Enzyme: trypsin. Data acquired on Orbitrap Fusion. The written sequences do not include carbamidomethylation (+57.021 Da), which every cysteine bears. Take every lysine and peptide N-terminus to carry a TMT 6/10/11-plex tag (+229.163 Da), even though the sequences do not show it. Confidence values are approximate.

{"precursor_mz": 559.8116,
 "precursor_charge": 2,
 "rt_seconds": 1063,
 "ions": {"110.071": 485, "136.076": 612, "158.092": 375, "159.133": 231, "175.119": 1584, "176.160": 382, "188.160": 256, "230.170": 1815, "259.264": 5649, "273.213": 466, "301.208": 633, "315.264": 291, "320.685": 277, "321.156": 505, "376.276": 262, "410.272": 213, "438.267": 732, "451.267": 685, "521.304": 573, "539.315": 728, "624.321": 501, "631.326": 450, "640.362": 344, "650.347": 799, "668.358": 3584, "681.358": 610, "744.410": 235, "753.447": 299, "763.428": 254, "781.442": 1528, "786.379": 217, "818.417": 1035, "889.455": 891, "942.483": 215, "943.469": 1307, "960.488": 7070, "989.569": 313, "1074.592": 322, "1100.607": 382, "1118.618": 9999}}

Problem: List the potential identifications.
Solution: AHTELYR
Posterior probability: 0.99

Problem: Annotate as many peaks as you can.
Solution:
| m/z | ion |
|---|---|
| 110.071 | Imm-H |
| 136.076 | Imm-Y |
| 158.092 | y1-NH3 |
| 175.119 | y1 |
| 230.170 | cleaved tag |
| 273.213 | a1 |
| 301.208 | b1 |
| 321.156 | y2-NH3 |
| 410.272 | a2 |
| 438.267 | b2 |
| 451.267 | y3 |
| 521.304 | b3-H2O |
| 539.315 | b3 |
| 640.362 | a4 |
| 650.347 | b4-H2O |
| 668.358 | b4 |
| 681.358 | y5 |
| 753.447 | a5 |
| 763.428 | b5-H2O |
| 781.442 | b5 |
| 818.417 | y6 |
| 1118.618 | prec |

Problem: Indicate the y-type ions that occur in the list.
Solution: y1, y3, y5 and y6.

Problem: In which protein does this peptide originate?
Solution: Nitrogen regulatory PII-like protein (nrgB, Q07428), residues 45 to 51.

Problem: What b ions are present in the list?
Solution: b1, b2, b3, b4 and b5.

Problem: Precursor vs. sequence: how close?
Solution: The mass error is +0.3 ppm, as the calculated m/z is 559.8114.